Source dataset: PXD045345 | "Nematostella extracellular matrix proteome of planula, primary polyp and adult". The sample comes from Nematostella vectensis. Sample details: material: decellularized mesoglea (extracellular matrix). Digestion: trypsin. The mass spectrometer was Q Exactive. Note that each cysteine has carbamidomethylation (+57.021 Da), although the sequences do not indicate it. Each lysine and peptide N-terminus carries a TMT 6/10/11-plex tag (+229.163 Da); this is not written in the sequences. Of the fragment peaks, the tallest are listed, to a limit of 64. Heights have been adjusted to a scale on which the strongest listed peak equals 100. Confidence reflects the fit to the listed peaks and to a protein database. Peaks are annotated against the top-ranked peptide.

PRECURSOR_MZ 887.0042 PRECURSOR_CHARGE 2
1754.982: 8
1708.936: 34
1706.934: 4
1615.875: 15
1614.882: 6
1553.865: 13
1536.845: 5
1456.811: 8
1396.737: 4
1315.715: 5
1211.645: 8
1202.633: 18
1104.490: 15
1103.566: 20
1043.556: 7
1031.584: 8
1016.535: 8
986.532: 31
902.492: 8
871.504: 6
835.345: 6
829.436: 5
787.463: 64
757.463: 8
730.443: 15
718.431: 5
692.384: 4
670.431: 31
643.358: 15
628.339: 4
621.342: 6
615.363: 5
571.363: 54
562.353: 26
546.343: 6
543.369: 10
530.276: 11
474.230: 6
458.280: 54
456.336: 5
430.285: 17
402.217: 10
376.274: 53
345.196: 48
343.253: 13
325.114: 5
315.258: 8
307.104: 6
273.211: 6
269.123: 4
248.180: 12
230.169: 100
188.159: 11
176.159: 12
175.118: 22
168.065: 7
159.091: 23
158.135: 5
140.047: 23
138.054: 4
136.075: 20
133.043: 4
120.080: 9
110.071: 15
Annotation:
376.274 y1 +K
562.353 y2 +W
730.443 y4 +PA
787.463 y5 +G
902.492 y6 +D
1016.535 y7 +N
1103.566 y8 +S
1202.633 y9 +V
1315.715 y10 +I
345.196 b1 +D
458.280 b2 +L
571.363 b3 +I
670.431 b4 +V
757.463 b5 +S
871.504 b6 +N
986.532 b7 +D
1043.556 b8 +G
1211.645 b10 +PA
430.285 a2
543.369 a3
159.091 immonium W
230.169 cleaved tag
Likeliest peptide: DLIVSNDGPAWK (99%)
Modifications: only the fixed ones; Mass error: +3.6 ppm; Explained intensity: 61%; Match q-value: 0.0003; Taxon: Nematostella vectensis; Precursor neutral mass: 1771.994 Da